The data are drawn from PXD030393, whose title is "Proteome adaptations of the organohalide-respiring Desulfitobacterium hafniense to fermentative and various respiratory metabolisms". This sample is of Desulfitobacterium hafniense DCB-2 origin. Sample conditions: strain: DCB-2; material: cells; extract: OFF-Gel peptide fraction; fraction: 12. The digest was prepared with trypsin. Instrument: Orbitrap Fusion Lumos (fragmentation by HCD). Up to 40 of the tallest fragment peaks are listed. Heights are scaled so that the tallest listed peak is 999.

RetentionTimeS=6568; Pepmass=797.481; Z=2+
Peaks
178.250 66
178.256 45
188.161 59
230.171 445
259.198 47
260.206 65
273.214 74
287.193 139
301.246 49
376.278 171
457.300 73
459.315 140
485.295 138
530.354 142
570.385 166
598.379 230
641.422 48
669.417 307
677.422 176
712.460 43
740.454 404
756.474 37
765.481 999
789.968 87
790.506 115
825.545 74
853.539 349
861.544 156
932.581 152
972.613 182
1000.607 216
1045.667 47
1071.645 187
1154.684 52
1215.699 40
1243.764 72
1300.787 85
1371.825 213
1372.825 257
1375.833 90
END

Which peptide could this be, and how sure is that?
[+229.1629]-GPTLAALFAM[+15.9949]K[+229.1629]
Confidence: 99%
Alternative assignments: none in contention

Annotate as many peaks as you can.
intact tag (230.171), a1 (259.198), b1 (287.193), y1 (376.278), a3 (457.300), y2-CH4SO (459.315), b3 (485.295), y3-CH4SO (530.354), a4 (570.385), b4 (598.379), a5 (641.422), b5 (669.417), y4-CH4SO (677.422), a6 (712.460), b6 (740.454), p-CH4SO++ (765.481), y5-CH4SO (790.506), a7 (825.545), b7 (853.539), y6-CH4SO (861.544), y7-CH4SO (932.581), a8 (972.613), b8 (1000.607), y8-CH4SO (1045.667), b9 (1071.645), b10-CH4SO (1154.684), y10-CH4SO (1243.764)

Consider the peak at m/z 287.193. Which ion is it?
Assignment for m/z 287.193: b1, i.e. the first residue (G), charge 1+.